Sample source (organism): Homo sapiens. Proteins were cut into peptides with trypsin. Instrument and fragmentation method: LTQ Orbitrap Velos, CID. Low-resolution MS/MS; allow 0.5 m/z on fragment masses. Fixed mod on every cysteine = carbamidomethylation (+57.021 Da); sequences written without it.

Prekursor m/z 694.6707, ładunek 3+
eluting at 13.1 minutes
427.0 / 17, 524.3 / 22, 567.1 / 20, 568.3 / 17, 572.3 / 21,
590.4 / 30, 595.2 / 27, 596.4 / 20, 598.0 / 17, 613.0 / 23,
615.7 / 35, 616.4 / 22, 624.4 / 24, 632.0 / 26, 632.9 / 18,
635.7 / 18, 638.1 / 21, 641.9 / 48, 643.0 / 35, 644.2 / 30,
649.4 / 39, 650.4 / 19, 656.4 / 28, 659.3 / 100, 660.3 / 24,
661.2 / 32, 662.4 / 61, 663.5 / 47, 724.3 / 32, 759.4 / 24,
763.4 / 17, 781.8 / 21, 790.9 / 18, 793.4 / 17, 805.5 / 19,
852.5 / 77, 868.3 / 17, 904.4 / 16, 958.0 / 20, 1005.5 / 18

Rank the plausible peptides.
AR[+10.0083]GNWEQPQNQNQTQHK[+8.0142]
Confidence in the match: 99%
Competing matches: none close

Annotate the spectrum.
[(427.0, "b7 2+"), (595.2, "b5"), (615.7, "y10 2+ or y15 3+"), (649.4, "y5"), (650.4, "y5 13C"), (724.3, "b6"), (763.4, "y6"), (781.8, "b13 2+"), (852.5, "b7"), (1005.5, "y8")]

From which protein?
Ubiquitin-associated protein 2-like (UBAP2L, Q14157), residues 10 to 26.

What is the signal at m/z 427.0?
m/z 427.0 represents b7 2+, namely the first 7 residues (ARGNWEQ), charge 2+.

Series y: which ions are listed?
y5, y6 and y8.

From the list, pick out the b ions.
b5, b6, b7 and b13.